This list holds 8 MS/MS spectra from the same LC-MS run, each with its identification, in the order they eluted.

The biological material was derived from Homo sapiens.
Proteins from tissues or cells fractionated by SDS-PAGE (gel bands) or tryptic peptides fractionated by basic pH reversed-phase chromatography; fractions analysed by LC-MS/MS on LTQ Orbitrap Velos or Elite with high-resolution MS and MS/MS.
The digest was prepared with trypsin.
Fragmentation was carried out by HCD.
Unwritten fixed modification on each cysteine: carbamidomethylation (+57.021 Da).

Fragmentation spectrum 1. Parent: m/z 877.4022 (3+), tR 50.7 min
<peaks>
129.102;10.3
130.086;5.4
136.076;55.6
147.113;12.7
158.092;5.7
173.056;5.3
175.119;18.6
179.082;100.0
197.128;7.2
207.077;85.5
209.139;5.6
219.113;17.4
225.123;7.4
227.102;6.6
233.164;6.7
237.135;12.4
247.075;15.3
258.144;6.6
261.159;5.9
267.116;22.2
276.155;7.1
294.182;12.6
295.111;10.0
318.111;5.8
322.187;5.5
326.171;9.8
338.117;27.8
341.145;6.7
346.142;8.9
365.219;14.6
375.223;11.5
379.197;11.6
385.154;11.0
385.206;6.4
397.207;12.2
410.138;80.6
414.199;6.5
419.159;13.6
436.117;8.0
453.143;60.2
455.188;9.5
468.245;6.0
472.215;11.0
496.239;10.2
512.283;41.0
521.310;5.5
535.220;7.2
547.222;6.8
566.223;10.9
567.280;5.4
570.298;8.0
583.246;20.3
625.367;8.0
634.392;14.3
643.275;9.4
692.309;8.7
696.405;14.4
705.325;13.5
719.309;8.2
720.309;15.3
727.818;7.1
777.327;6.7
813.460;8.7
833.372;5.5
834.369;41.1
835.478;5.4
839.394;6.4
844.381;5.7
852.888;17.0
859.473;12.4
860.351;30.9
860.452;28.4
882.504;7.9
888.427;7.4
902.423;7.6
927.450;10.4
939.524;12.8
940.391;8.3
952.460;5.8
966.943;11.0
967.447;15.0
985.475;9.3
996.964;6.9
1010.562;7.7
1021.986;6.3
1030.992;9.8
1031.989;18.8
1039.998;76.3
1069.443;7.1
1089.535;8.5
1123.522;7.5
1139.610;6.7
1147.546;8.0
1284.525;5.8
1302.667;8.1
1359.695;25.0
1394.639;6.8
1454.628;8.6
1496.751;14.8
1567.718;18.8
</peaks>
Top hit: [Carbamyl]-YMDVPENNQHGYEAGSVALHVEK (0.99)
Chemical formula: C113H168N32O39S
From protein: Dipeptidyl peptidase 9 (DPP9, Q86TI2)
Residues: 770-792
Annotation: 147.113 y1, 276.155 y2, 375.223 y3, 512.283 y4, 625.367 y5, 696.405 y6, 882.504 y8, 939.524 y9, 1010.562 y10, 1139.610 y11, 1302.667 y12, 1359.695 y13, 1496.751 y14, 1039.998 y19(2+), 1089.535 y20(2+), 207.077 b1, 338.117 b2, 453.143 b3, 129.102 y1-H2O, 130.086 y1-NH3, 258.144 y2-H2O, 1030.992 y19-H2O(2+), 179.082 a1, 197.128 VP internal, 209.139 HV-CO internal, 227.102 PE internal, 237.135 HV internal, 247.075 MD internal, 322.187 ALH internal, 326.171 VPE internal, 341.145 PEN internal, 346.142 MDV internal, 455.188 PENN internal, 583.246 PENNQ internal, 720.309 PENNQH internal, 136.076 imm. Y

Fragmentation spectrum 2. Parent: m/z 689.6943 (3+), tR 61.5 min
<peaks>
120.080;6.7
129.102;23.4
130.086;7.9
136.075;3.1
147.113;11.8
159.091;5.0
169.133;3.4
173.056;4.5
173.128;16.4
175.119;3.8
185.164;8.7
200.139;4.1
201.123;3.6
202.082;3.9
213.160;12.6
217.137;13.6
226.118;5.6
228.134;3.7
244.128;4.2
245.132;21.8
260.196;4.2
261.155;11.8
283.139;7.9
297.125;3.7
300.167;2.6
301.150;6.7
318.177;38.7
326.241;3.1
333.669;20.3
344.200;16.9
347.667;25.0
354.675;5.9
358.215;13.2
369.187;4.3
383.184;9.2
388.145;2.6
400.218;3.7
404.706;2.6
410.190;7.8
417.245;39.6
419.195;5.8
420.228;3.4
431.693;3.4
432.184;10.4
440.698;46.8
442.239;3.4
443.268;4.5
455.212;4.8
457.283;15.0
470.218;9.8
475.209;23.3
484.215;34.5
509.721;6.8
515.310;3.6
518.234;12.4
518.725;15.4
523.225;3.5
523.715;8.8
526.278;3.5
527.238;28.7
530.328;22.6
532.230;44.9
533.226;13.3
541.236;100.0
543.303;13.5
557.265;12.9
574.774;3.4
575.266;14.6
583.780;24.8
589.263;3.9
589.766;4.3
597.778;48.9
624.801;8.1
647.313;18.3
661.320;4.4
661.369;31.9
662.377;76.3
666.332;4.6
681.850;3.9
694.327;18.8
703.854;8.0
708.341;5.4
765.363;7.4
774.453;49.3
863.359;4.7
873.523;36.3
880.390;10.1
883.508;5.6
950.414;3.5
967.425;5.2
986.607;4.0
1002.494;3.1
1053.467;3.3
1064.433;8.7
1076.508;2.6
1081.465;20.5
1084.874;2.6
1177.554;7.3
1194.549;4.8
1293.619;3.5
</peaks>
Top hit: [Carbamyl]-ELRDHADSNIVIMLVGNK (0.99)
Chemical formula: C87H147N27O29S
Annotation: 147.113 y1, 261.155 y2, 318.177 y3, 417.245 y4, 530.328 y5, 661.369 y6, 774.453 y7, 873.523 y8, 986.607 y9, 173.056 b1, 442.239 b3, 557.265 b4, 694.327 b5, 347.667 b5(2+), 765.363 b6, 383.184 b6(2+), 880.390 b7, 440.698 b7(2+), 967.425 b8, 484.215 b8(2+), 1081.465 b9, 541.236 b9(2+), 1194.549 b10, 597.778 b10(2+), 1293.619 b11, 647.313 b11(2+), 703.854 b12(2+), 129.102 y1-H2O, 130.086 y1-NH3, 244.128 y2-NH3, 300.167 y3-H2O, 301.150 y3-NH3, 400.218 y4-NH3, 863.359 b7-NH3, 431.693 b7-H2O(2+), 432.184 b7-NH3(2+), 475.209 b8-H2O(2+), 1064.433 b9-NH3, 532.230 b9-H2O(2+), 589.263 b10-NH3(2+), 666.332 a5, 1053.467 a9, 185.164 IV-CO internal, 200.139 NI-CO internal, 202.082 SN internal, 213.160 IV internal, 217.137 IM-CO internal, 228.134 NI internal, 245.132 IM internal, 326.241 IVI internal, 344.200 VIM internal, 358.215 IML internal, 388.145 ADSN internal, 457.283 IVIM internal, 589.766 b10-NH3(2+) M+1

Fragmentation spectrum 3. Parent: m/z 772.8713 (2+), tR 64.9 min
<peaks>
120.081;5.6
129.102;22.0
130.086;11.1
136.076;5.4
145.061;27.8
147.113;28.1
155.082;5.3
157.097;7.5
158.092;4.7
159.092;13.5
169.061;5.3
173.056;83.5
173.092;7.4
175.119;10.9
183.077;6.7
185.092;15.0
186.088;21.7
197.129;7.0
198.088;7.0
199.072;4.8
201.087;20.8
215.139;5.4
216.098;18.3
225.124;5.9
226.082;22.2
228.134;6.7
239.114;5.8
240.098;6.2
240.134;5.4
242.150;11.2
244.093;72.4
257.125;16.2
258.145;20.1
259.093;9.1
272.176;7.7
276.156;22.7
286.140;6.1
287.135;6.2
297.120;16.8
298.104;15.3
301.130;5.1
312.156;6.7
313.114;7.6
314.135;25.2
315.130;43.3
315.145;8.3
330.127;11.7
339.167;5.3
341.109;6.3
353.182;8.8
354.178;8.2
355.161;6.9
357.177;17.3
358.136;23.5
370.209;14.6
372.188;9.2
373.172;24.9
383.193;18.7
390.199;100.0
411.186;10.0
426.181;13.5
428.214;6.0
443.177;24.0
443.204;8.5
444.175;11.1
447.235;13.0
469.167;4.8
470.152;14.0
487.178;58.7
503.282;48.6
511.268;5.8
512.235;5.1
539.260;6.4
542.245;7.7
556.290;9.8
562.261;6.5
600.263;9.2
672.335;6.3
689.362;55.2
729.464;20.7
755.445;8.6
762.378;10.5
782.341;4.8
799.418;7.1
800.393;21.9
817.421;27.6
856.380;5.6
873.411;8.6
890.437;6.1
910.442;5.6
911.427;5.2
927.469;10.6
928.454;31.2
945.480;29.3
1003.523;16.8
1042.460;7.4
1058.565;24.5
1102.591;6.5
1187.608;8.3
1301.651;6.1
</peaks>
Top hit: [Carbamyl]-EANELQQWINEK (0.99)
Chemical formula: C66H101N19O24
From protein: Spectrin alpha chain, non-erythrocytic 1 (SPTAN1, Q13813)
Residues: 1099-1110
Annotation: 147.113 y1, 276.156 y2, 390.199 y3, 503.282 y4, 689.362 y5, 817.421 y6, 945.480 y7, 1058.565 y8, 1187.608 y9, 1301.651 y10, 173.056 b1, 244.093 b2, 358.136 b3, 487.178 b4, 600.263 b5, 856.380 b7, 1042.460 b8, 129.102 y1-H2O, 130.086 y1-NH3, 258.145 y2-H2O, 372.188 y3-H2O, 373.172 y3-NH3, 672.335 y5-NH3, 799.418 y6-H2O, 800.393 y6-NH3, 927.469 y7-H2O, 928.454 y7-NH3, 226.082 b2-H2O, 341.109 b3-NH3, 469.167 b4-H2O, 470.152 b4-NH3, 145.061 a1, 216.098 a2, 158.092 AN-CO internal, 186.088 AN internal, 228.134 IN internal, 242.150 LQ internal, 257.125 QQ internal, 297.120 ANE-H2O internal, 315.130 ANE internal, 315.145 QW internal, 339.167 NEL-H2O internal, 357.177 NEL internal, 370.209 LQQ internal, 428.214 ANEL internal, 443.204 QQW internal, 556.290 LQQW internal, 159.092 imm. W

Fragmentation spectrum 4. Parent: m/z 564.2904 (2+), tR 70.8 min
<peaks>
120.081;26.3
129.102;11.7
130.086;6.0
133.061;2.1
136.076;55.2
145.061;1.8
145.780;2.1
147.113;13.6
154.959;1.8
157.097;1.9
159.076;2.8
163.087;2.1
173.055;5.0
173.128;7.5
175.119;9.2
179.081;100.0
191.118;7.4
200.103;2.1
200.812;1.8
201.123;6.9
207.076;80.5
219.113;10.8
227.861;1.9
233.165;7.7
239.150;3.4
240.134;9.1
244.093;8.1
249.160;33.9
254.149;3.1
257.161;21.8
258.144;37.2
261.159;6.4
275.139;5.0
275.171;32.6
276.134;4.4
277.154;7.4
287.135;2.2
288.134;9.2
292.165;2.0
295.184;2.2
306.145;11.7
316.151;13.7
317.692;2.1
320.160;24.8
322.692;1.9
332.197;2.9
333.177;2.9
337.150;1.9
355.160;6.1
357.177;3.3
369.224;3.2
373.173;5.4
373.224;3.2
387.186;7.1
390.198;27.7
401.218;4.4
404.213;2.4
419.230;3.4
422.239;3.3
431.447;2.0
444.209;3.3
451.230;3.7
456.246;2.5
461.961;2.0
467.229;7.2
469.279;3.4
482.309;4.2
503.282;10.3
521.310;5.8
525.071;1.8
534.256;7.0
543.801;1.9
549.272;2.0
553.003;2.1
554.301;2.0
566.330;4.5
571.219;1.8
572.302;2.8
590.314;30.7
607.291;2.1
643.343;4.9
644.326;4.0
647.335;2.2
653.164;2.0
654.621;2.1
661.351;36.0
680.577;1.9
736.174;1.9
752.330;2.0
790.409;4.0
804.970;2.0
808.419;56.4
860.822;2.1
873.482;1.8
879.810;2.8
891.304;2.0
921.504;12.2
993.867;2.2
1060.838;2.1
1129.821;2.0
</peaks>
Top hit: [Carbamyl]-YIFASLDQK (0.99)
Chemical formula: C52H78N12O16
From protein: A-kinase anchor protein 13 (AKAP13, Q12802)
Residues: 2269-2277
Annotation: 147.113 y1, 275.171 y2, 390.198 y3, 503.282 y4, 590.314 y5, 661.351 y6, 808.419 y7, 921.504 y8, 207.076 b1, 320.160 b2, 467.229 b3, 129.102 y1-H2O, 130.086 y1-NH3, 257.161 y2-H2O, 258.144 y2-NH3, 373.173 y3-NH3, 572.302 y5-H2O, 643.343 y6-H2O, 644.326 y6-NH3, 790.409 y7-H2O, 607.291 b5-H2O, 179.081 a1, 292.165 a2, 159.076 AS internal, 173.128 SL-CO internal, 191.118 FA-CO internal, 201.123 SL internal, 219.113 FA internal, 233.165 IF-CO internal, 244.093 DQ internal, 261.159 IF internal, 288.134 FAS-H2O internal, 306.145 FAS internal, 316.151 SLD internal, 332.197 IFA internal, 357.177 LDQ internal, 387.186 ASLD internal, 419.230 IFAS internal, 444.209 SLDQ internal, 120.081 imm. F, 136.076 imm. Y

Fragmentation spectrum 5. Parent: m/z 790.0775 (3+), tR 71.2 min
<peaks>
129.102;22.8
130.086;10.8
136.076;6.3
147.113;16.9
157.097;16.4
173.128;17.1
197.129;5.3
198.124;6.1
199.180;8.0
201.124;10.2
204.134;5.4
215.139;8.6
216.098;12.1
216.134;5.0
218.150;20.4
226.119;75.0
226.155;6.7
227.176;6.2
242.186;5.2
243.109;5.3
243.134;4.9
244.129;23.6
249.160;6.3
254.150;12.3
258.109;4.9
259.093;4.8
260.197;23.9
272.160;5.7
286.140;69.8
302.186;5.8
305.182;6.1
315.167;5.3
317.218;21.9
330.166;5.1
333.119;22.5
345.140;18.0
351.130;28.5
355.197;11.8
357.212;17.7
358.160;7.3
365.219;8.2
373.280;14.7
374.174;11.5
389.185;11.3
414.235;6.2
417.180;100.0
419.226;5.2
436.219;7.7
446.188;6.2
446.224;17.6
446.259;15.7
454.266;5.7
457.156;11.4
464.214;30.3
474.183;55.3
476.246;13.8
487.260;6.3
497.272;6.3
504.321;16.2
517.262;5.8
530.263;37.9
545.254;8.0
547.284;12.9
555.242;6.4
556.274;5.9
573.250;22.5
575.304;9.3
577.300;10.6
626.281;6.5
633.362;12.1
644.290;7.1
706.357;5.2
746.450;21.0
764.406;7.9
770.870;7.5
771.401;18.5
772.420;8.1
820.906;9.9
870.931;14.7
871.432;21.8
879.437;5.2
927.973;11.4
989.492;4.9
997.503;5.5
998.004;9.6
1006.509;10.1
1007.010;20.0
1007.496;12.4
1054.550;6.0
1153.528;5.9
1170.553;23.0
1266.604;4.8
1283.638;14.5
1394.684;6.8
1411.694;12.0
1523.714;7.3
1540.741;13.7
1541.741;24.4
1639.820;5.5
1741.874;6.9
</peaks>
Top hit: [Carbamyl]-SILGTLTVEQIYQDRDQFAK (0.99)
Chemical formula: C104H166N28O35
From protein: Flotillin-2 (FLOT2, Q14254)
Residues: 113-132
Annotation: 147.113 y1, 218.150 y2, 365.219 y3, 764.406 y6, 879.437 y7, 1007.496 y8, 1170.553 y9, 1283.638 y10, 1411.694 y11, 706.357 y11(2+), 1540.741 y12, 770.870 y12(2+), 1639.820 y13, 870.931 y14(2+), 1006.509 y17(2+), 244.129 b2, 357.212 b3, 414.235 b4, 129.102 y1-H2O, 130.086 y1-NH3, 201.124 y2-NH3, 476.246 y4-NH3, 1153.528 y9-NH3, 1266.604 y10-NH3, 1523.714 y12-NH3, 997.503 y17-H2O(2+), 998.004 y17-NH3(2+), 226.119 b2-H2O, 497.272 b5-H2O, 216.134 a2, 254.150 LGT-H2O internal, 272.160 LGT internal, 330.166 TVE internal, 136.076 imm. Y, 871.432 y14(2+) M+1, 1007.010 y17(2+) M+1, 1541.741 y12 M+1

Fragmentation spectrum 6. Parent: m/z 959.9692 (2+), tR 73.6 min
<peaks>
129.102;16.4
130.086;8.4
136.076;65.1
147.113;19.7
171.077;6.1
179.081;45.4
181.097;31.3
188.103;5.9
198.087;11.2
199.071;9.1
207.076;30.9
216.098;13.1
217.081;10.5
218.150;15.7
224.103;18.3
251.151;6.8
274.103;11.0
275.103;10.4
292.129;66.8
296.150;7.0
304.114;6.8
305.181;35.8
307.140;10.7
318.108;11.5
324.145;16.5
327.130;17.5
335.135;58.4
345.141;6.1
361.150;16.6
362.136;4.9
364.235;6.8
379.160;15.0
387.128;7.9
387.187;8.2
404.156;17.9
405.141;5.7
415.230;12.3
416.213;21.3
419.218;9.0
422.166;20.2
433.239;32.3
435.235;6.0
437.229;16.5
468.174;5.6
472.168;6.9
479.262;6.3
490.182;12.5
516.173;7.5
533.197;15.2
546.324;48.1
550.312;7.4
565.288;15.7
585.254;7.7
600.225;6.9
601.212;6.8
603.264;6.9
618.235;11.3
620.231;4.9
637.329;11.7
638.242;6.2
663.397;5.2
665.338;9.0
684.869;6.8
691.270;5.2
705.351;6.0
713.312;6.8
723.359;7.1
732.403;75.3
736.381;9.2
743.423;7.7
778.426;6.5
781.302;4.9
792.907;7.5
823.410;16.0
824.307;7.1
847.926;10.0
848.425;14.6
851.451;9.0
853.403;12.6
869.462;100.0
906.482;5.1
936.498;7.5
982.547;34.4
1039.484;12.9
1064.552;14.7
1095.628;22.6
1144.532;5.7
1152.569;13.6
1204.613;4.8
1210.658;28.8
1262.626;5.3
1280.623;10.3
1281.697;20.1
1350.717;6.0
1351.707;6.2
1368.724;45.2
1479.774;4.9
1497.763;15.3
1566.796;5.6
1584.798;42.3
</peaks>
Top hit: [Carbamyl]-YQSESADLIHWLQSAK (0.99)
Chemical formula: C85H127N23O28
From protein: Nesprin-1 (SYNE1, Q8NF91)
Residues: 6800-6815
Annotation: 147.113 y1, 218.150 y2, 305.181 y3, 433.239 y4, 546.324 y5, 732.403 y6, 869.462 y7, 982.547 y8, 1095.628 y9, 1210.658 y10, 1281.697 y11, 1368.724 y12, 684.869 y12(2+), 1497.763 y13, 1584.798 y14, 792.907 y14(2+), 207.076 b1, 335.135 b2, 422.166 b3, 638.242 b5, 824.307 b7, 129.102 y1-H2O, 130.086 y1-NH3, 415.230 y4-H2O, 416.213 y4-NH3, 851.451 y7-H2O, 1350.717 y12-H2O, 1351.707 y12-NH3, 1566.796 y14-H2O, 847.926 y15-H2O(2+), 848.425 y15-NH3(2+), 318.108 b2-NH3, 404.156 b3-H2O, 405.141 b3-NH3, 533.197 b4-H2O, 620.231 b5-H2O, 691.270 b6-H2O, 179.081 a1, 307.140 a2, 188.103 QS-CO internal, 198.087 QS-H2O internal, 199.071 SE-H2O internal, 216.098 QS internal, 217.081 SE internal, 251.151 IH internal, 274.103 SAD internal, 296.150 HW-CO internal, 304.114 SES internal, 324.145 HW internal, 327.130 QSE-H2O internal, 345.141 QSE internal, 364.235 LIH internal, 387.187 SADL internal, 437.229 IHW internal, 479.262 DLIH internal, 550.312 LIHW internal, 565.288 HWLQ internal, 136.076 imm. Y

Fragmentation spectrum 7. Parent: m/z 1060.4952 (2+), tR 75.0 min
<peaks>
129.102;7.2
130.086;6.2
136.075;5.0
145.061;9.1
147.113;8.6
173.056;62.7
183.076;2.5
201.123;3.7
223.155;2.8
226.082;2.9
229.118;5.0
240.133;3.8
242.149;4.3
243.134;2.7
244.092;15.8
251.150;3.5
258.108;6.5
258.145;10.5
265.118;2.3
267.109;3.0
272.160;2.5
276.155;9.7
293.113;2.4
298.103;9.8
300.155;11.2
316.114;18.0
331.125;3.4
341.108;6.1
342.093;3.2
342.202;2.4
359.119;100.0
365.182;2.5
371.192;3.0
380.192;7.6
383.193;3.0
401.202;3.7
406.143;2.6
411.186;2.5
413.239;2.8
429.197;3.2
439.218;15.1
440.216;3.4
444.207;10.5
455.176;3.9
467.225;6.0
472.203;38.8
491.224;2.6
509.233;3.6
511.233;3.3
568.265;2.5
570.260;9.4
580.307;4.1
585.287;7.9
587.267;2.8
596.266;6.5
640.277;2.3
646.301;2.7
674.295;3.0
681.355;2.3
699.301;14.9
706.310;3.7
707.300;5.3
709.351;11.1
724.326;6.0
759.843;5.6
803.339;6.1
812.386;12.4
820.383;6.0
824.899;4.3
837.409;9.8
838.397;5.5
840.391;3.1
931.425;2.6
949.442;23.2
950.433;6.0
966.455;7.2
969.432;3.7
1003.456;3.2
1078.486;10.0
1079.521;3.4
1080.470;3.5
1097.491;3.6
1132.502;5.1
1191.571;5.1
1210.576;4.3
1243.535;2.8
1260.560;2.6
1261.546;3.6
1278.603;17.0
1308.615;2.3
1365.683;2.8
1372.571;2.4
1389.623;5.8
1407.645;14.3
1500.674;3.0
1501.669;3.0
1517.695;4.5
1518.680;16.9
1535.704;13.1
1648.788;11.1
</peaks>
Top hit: [Carbamyl]-EADLLQESLEHIEMYEK (0.99)
Chemical formula: C91H142N22O34S
From protein: N-alpha-acetyltransferase 16, NatA auxiliary subunit (NAA16, Q6N069)
Residues: 202-218
Annotation: 147.113 y1, 276.155 y2, 439.218 y3, 570.260 y4, 699.301 y5, 812.386 y6, 949.442 y7, 1078.486 y8, 1191.571 y9, 1278.603 y10, 1407.645 y11, 1535.704 y12, 1648.788 y13, 824.899 y13(2+), 173.056 b1, 244.092 b2, 359.119 b3, 472.203 b4, 585.287 b5, 1308.615 b11, 129.102 y1-H2O, 130.086 y1-NH3, 258.145 y2-H2O, 1389.623 y11-H2O, 1517.695 y12-H2O, 1518.680 y12-NH3, 759.843 y12-NH3(2+), 226.082 b2-H2O, 341.108 b3-H2O, 145.061 a1, 331.125 a3, 444.207 a4, 201.123 SL internal, 223.155 HI-CO internal, 229.118 DL internal, 242.149 LQ internal, 243.134 LE internal, 251.150 HI internal, 258.108 QE internal, 265.118 YE-CO internal, 267.109 EH internal, 293.113 YE internal, 300.155 ADL internal, 342.202 DLL internal, 371.192 LQE internal, 380.192 LEH internal, 413.239 ADLL internal, 467.225 SLEH internal, 509.233 EHIE internal, 511.233 HIEM internal, 136.075 imm. Y

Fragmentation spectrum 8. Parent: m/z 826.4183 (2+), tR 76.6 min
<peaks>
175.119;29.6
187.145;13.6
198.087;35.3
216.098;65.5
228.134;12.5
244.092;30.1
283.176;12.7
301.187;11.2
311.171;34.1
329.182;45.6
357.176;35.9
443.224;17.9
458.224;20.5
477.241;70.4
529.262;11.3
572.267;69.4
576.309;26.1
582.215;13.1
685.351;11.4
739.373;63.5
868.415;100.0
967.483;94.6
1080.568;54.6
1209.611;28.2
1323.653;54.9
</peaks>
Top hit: [Carbamyl]-ATLNELVEYVSTNR (0.99)
Chemical formula: C70H114N20O26
From protein: Serine/threonine-protein phosphatase 2A 56 kDa regulatory subunit alpha isoform (PPP2R5A, Q15172)
Residues: 99-112
Annotation: 175.119 y1, 477.241 y4, 576.309 y5, 739.373 y6, 868.415 y7, 967.483 y8, 1080.568 y9, 1209.611 y10, 1323.653 y11, 216.098 b2, 329.182 b3, 443.224 b4, 572.267 b5, 685.351 b6, 198.087 b2-H2O, 311.171 b3-H2O, 301.187 a3, 228.134 LN internal, 244.092 NE internal, 357.176 LNE internal, 458.224 TLNE internal